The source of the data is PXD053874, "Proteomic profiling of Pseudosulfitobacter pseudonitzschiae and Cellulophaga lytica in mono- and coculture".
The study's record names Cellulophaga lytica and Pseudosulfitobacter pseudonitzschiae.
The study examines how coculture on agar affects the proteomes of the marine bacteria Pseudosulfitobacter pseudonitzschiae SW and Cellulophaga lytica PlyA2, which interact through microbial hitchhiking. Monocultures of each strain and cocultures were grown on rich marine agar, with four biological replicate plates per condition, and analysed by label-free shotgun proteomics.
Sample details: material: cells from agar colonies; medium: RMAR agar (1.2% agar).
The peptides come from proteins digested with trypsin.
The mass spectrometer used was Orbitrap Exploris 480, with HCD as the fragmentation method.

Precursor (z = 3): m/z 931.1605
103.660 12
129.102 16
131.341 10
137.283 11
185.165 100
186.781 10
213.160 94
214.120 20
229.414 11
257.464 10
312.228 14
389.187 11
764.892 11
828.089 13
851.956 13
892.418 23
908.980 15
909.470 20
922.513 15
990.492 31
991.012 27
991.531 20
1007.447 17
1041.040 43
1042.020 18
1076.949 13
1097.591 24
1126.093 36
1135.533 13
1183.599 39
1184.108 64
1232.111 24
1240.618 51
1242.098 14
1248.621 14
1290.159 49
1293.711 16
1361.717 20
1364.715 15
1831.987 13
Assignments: 892.418 y7, 1007.447 y8 +D, 1135.533 y9 +K, 1248.621 y10 +L, 1361.717 y11 +L, 851.956 y14²⁺ +VEL, 908.980 y15²⁺ +N, 990.492 y16²⁺ +Y, 1041.040 y17²⁺ +T, 1097.591 y18²⁺ +L, 1126.093 y19²⁺ +G, 1183.599 y20²⁺ +N(+0.98), 1240.618 y21²⁺ +N, 1290.159 y22²⁺ +V, 213.160 b2 +IV, 312.228 b3 +V, 129.102 y1-H2O, 1232.111 y21-NH3²⁺, 185.165 a2, 214.120 VN internal, 1184.108 y20²⁺+i
Putative peptide: IVVNN(+0.98)GLTYNVELLLKDWENNTTK
Chance of being right: 98%
Modified residues: deamidation on N5
Elemental formula: C125H199N31O41
Calculated mass: 2790.4440 Da
Precursor error: +5.6 ppm
Explained intensity: 73%
Bonds covered: 14 of 23
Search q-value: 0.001
Source protein: Peptidase M23 (Celly_0022, F0RFB5)
Measured neutral mass: 2790.460 Da
Order not shown by the fragments: I1-V2, V11-L13, W18-K24